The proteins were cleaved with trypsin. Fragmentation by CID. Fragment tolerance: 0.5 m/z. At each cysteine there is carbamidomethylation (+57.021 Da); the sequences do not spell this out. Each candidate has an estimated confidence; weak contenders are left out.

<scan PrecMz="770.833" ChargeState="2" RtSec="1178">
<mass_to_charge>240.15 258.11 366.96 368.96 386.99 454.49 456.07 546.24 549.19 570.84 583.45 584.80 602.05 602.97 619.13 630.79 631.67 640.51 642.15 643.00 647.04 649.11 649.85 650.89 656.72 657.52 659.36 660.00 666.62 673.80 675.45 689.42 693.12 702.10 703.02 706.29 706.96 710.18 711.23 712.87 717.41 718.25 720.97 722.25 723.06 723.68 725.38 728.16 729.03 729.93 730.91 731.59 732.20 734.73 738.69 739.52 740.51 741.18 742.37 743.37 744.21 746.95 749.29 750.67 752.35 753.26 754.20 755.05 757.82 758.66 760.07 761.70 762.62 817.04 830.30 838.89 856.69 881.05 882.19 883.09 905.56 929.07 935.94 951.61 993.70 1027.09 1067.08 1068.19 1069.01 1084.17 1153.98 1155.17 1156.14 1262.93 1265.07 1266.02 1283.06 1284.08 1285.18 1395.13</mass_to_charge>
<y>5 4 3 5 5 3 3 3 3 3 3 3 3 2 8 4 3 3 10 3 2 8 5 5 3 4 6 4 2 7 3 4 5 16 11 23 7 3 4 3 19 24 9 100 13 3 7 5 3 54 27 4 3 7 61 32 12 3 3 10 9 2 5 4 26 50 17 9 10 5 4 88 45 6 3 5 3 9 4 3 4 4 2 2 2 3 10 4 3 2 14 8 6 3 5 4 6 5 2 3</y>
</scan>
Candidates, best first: {"EKESWDM[Oxidation]NTQEK": 0.99}
Elemental formula: C63H97N17O26S | Monoisotopic mass: 1539.6511 Da | Intensity explained: 13% | Bond coverage: 1 of 11 | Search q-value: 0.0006 | Neutral mass: 1539.651 Da
Marked peaks:
- 706.29: y11++
- 749.29: y6-NH3+
- 240.15: b2-H2O+
- 456.07: b4-H2O+
- 642.15: b5-H2O+ or y10++
- 761.70: prec-H2O++